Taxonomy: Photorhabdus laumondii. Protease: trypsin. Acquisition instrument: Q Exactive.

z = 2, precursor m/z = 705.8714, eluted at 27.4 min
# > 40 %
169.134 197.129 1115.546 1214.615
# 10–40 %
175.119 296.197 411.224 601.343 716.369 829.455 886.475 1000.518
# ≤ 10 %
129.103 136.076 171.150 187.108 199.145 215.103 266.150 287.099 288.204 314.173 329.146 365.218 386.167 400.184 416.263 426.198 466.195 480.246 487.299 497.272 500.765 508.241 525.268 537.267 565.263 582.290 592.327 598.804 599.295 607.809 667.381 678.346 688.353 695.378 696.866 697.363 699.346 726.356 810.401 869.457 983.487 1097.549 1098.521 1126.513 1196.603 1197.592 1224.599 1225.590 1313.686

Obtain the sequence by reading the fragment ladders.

For precursor m/z 705.8714 and charge 2+: neutral mass 1409.728 Da.

Beginning at water plus a proton (19.018), read the y ions from the C-terminus:
y1 175.119: +156.101 = R
y2 288.204: +113.085 = L/I
y3 416.263: +128.059 = Q
y4 487.299: +71.036 = A
y5 601.343: +114.044 = N
y6 716.369: +115.026 = D
y7 829.455: +113.086 = L/I
y8 886.475: +57.020 = G
y9 1000.518: +114.043 = N
y10 1115.546: +115.028 = D
y11 1214.615: +99.069 = V
y12 1313.686: +99.071 = V
What remains between the final y ion and the whole peptide (MH+)? 97.05 = P

Series: b; read from: N-terminus; start: a proton (1.007):
b2 197.129: +196.122 = perhaps P + V (order unknown)
b3 296.197: +99.068 = V
b4 411.224: +115.027 = D
b5 525.268: +114.044 = N
b6 582.290: +57.022 = G
b7 695.378: +113.088 = L/I
b8 810.401: +115.023 = D

The match is the peptide PVVDNGIDNAQLR. Its calculated mass is 1409.726 Da. Telling L from I takes more than these masses.

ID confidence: confident
Interpreted peaks: a2 169.134, internal-VV-28 171.150, y1 175.119, internal-VD-28 187.108, b2 197.129, internal-VV 199.145, internal-VD 215.103, internal-DNG 287.099, y2 288.204, b3 296.197, internal-VVD 314.173, internal-VDN 329.146, internal-VDNG 386.167, internal-DNGI 400.184, b4 411.224, y3 416.263, y4 487.299, a5 497.272, y9^2 500.765, b5-17 508.241, b5 525.268, b6-17 565.263, b6 582.290, y11-18^2 598.804, y11-17^2 599.295, y5 601.343, y11^2 607.809, a7 667.381, b7-17 678.346, b7 695.378, parent-18^2 696.866, parent-17^2 697.363, y6-17 699.346, y6 716.369, b8 810.401, y7 829.455, y8-17 869.457, y8 886.475, y9-17 983.487, y9 1000.518, y10-17 1098.521, y10 1115.546, y11-18 1196.603, y11-17 1197.592, y11 1214.615, y12 1313.686